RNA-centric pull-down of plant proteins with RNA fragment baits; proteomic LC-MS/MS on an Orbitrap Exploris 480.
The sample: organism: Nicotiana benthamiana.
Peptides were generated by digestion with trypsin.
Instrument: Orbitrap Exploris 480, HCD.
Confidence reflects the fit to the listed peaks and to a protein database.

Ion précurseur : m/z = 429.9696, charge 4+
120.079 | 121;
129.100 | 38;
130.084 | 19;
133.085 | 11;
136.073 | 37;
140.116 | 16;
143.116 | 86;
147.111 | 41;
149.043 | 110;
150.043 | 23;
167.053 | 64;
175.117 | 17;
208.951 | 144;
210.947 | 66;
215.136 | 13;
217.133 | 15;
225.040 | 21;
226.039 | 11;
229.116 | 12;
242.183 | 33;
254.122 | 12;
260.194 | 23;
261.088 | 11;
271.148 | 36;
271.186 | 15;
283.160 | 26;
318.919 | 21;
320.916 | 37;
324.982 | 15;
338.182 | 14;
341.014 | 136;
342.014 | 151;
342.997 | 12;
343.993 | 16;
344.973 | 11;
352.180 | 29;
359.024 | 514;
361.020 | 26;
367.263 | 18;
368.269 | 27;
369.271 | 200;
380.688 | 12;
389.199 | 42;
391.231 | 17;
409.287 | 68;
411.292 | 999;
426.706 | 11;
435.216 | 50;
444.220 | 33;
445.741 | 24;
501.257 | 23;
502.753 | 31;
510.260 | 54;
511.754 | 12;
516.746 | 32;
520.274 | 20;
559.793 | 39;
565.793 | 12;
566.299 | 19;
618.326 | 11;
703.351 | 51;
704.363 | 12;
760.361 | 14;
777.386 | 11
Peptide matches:
1) RNPPTHPSYFEMIK | good, 90%
Mods: none | Formula: C78H117N21O21S | Error: +2.3 ppm | Backbone bonds with an ion: 8 of 13 | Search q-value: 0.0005 | Residues whose order the peaks leave open: R1-N2, P3-T5, P7-S8, Y9-F10
Assignments: imm. F (120.08) | b6 (703.35) | b8-H2O^2 (435.22) | y1 (147.11) | y1-H2O (129.10) | imm. Y (136.07) | b2 (271.15) | b8^2 (444.22) | y2-H2O (242.18) | b9-H2O^2 (516.75) | b6^2 (352.18) | y2 (260.19) | y4 (520.27) | b5 (566.30) | y1-NH3 (130.08) | y3 (391.23) | b2-NH3 (254.12)